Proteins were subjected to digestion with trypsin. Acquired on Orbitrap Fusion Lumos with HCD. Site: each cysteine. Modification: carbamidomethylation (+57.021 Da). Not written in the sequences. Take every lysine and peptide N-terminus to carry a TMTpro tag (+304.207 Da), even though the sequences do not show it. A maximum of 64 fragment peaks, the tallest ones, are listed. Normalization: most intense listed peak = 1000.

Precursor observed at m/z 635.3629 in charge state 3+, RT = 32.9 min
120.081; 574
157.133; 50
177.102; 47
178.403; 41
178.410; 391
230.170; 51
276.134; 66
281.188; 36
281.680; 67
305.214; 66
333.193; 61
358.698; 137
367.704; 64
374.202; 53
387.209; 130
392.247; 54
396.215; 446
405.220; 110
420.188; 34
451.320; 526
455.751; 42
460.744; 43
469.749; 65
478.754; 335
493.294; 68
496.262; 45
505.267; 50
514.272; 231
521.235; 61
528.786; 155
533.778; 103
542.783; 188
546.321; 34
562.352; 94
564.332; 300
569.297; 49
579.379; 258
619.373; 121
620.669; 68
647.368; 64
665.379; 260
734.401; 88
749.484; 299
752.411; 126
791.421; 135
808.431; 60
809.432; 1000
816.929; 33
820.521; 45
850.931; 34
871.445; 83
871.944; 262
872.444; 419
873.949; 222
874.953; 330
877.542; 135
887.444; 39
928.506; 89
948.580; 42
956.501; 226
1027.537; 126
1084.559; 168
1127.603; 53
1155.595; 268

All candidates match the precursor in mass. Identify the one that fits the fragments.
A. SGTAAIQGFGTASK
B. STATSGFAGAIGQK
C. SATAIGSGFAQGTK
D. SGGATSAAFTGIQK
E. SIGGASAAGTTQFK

Candidate B. b and y ions matched to peaks: 2 for A, 16 for B, 3 for C, 5 for D and 6 for E.

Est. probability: 0.99
Peaks accounted for: 809.432 -> b6 | 120.081 -> Imm-F | 451.320 -> y1 | 564.332 -> b3 | 749.484 -> y4 | 1155.595 -> b10 | 665.379 -> b4 | 579.379 -> y2 | 956.501 -> b7 | 1084.559 -> b9 | 791.421 -> b6-H2O | 877.542 -> y6 | 752.411 -> b5 | 1027.537 -> b8 | 619.373 -> y3-NH3 | 562.352 -> y2-NH3 | 928.506 -> a7 | 734.401 -> b5-H2O | 493.294 -> b2 | 281.680 -> y2-NH3++ | 276.134 -> internal GFA | 305.214 -> cleaved tag | 647.368 -> b4-H2O | 392.247 -> b1 | 1127.603 -> a10 | 820.521 -> y5 | 948.580 -> y7 | 546.321 -> b3-H2O